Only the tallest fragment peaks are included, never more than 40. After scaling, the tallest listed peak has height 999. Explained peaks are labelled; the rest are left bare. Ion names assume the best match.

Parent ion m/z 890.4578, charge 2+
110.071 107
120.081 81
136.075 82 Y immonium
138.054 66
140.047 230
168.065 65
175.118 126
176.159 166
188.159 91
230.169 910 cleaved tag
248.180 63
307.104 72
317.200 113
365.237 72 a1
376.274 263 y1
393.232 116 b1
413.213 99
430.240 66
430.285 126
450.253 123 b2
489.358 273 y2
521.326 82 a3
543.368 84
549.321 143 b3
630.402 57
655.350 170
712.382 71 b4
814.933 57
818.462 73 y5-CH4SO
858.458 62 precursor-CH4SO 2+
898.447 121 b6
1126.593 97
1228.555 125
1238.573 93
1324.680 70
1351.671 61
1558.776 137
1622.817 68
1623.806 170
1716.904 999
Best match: [TMT6plex]-YGVYADMM[Oxidation]DLK[TMT6plex] (55%); else [TMT6plex]-YGVYADM[Oxidation]MDLK[TMT6plex] (40%)
Taxon: Nematostella vectensis

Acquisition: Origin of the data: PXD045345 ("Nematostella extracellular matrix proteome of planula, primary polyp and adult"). The sample material stems from Nematostella vectensis. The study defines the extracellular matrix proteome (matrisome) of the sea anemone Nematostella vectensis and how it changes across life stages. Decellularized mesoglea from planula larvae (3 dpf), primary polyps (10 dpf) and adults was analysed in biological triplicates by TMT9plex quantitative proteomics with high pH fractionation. Sample conditions: material: decellularized mesoglea (extracellular matrix). Proteolysis was carried out with trypsin. Analysis was carried out on Q Exactive.